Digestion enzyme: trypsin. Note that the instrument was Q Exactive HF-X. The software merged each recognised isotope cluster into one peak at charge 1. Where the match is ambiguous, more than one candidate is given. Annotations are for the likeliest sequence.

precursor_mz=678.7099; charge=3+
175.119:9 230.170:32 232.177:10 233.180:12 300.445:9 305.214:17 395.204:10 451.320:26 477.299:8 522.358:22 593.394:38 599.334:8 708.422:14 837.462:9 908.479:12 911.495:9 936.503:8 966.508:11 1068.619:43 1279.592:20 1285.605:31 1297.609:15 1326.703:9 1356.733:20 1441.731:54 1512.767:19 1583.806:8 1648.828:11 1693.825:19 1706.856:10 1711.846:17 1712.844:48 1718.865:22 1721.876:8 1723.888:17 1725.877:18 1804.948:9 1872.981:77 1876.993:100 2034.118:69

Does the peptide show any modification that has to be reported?
Yes, as follows: a TMTpro tag on the N-terminus, a TMTpro tag on K1 and a TMTpro tag on K10.

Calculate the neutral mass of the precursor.
Neutral mass = 3 × (m/z − 1.00728) = 2033.108 Da.

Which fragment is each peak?
451.320 is y1 +K[TMTpro]; 522.358 is y2 +A; 593.394 is y3 +A; 708.422 is y4 +D; 837.462 is y5 +E; 966.508 is y6 +E; 1297.609 is y9 +SED; 477.299 is b3^2 +[TMTpro]-K[TMTpro]SE; 1068.619 is b4 +D; 599.334 is b5^2 +E; 1326.703 is b6 +E; 1441.731 is b7 +D; 1512.767 is b8 +A; 1583.806 is b9 +A; 1279.592 is y9-H2O; 2034.118 is p; 305.214 is tag ion

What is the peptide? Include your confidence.
[TMTpro]-K[TMTpro]SEDEEDAAK[TMTpro], confident

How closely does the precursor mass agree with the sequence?
Theoretical m/z = 678.7106, thus error = -1.0 ppm.